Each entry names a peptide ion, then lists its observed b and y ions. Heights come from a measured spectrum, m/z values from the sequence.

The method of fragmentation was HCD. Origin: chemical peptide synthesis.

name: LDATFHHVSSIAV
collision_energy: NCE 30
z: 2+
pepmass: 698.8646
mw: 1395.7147
mz: [118.086,189.123,229.118,300.155,302.207,389.239,401.203,411.698,461.233,504.749,548.271,604.807,640.325,685.330,712.399,822.389,921.458,1008.490,1095.522,1208.606,1279.643]
height: [14,49,26,11,3,3,4,4,28,34,100,31,47,9,7,19,23,12,23,9,7]
assignment: ["y1","y2","b2","b3","y3","y4","b4","b7++","b8++","b9++","b5","b11++","b12++","b6","y7","b7","b8","b9","b10","b11","b12"]

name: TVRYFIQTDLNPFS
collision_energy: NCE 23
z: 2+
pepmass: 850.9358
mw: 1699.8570
mz: [201.123,253.118,350.171,357.224,464.214,520.288,562.790,577.298,619.332,667.356,676.354,692.325,724.880,780.440,793.373,798.414,908.499,921.431,1009.547,1034.515,1124.573,1237.658,1351.700]
height: [1,3,100,5,16,2,5,2,4,9,14,2,11,14,5,7,10,5,5,1,6,13,54]
assignment: ["b2","y2","y3","b3","y4","b4","b9++","y5","b10++","b5","b11++","y6","b12++","b6","y7","b13++","b7","y8","b8","y9","b9","b10","b11"]

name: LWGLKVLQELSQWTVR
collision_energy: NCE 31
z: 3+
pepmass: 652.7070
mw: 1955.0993
mz: [175.119,274.187,300.171,345.190,357.192,375.235,388.706,445.248,469.795,470.276,534.316,561.314,590.858,598.371,689.373,697.440,743.922,776.405,791.443,800.464,810.524,828.975,889.489,922.015,938.582,1018.532,1067.625,1146.590,1180.709,1259.674,1267.741,1358.743]
height: [15,7,31,3,11,21,1,1,3,4,7,48,2,7,32,10,11,100,1,3,10,46,33,23,8,29,22,19,2,28,2,14]
assignment: ["y1","y2","b2","y5++","b3","y3","y6++","y7++","b8++","b4","b9++","y4","b10++","b5","y5","b6","y12++","y6","b13++","y13++","b7","y14++","y7","y15++","b8","y8","b9","y9","b10","y10","b11","y11"]

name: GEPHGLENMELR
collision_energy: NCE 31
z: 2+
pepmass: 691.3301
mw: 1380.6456
mz: [175.119,187.071,284.124,288.203,417.246,421.183,478.204,548.286,549.772,591.289,598.298,662.329,662.819,720.331,791.372,904.456,961.477,965.415,1094.457,1098.536,1195.589]
height: [9,5,2,21,2,9,4,2,58,3,86,11,1,2,17,15,100,1,4,21,9]
assignment: ["y1","b2","b3","y2","y3","b4","b5","y4","y9++","b6","y10++","y5","y11++","b7","y6","y7","y8","b9","b10","y9","y10"]

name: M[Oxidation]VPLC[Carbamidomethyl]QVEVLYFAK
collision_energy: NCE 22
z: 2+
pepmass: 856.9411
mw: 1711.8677
mz: [218.150,247.111,365.218,457.248,528.282,617.279,628.821,641.366,733.889,740.434,745.337,844.406,869.477,968.545,1096.604,1256.634,1466.771]
height: [2,19,3,2,3,2,2,2,100,1,2,1,3,3,4,7,30]
assignment: ["y2","b2","y3","b4","y4","b5","y10++","y5","y12++","y6","b6","b7","y7","y8","y9","y10","y12"]

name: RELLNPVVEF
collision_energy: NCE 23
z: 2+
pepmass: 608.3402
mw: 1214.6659
mz: [166.086,295.129,313.685,362.211,394.197,411.745,461.279,512.319,525.801,590.318,626.362,704.361,822.483,921.552,1050.594]
height: [14,31,2,23,18,57,61,6,35,16,38,2,68,100,25]
assignment: ["y1","y2","b5++","b6++","y3","b7++","b8++","b4","b9++","y5","b5","y6","b7","b8","b9"]

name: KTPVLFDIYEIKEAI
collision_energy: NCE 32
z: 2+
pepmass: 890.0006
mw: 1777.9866
mz: [132.102,203.139,230.150,332.182,426.271,460.277,539.355,573.361,603.824,660.366,686.424,702.403,775.429,788.935,801.451,824.453,825.953,865.467,914.535,1077.598,1093.578,1206.641,1240.646,1319.725,1353.730,1549.851]
height: [21,11,61,7,14,100,18,32,4,4,14,18,29,32,25,21,4,21,25,14,14,43,18,32,14,4]
assignment: ["y1","y2","b2","y3","b4","y4","b5","y5","b10++","b11++","b6","y6","y13++","b13++","b7","b14++","y14++","y7","b8","b9","y9","b10","y10","b11","y11","y13"]

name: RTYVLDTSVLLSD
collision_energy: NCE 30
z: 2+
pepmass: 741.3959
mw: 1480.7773
mz: [134.045,221.077,334.161,425.227,447.245,468.743,518.277,574.819,674.877,849.446,936.479,1035.547,1148.631,1261.715]
height: [13,59,17,3,5,19,11,11,5,20,36,95,100,22]
assignment: ["y1","y2","y3","b7++","y4","b8++","b9++","b10++","b12++","b7","b8","b9","b10","b11"]

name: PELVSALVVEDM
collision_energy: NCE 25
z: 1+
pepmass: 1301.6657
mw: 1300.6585
mz: [227.103,340.187,439.255,493.196,526.287,597.324,705.349,710.408,809.477,863.418,908.545,1037.588,1152.615]
height: [5,21,37,6,10,36,5,98,100,5,51,26,32]
assignment: ["b2","b3","b4","y4","b5","b6","y6","b7","b8","y8","b9","b10","b11"]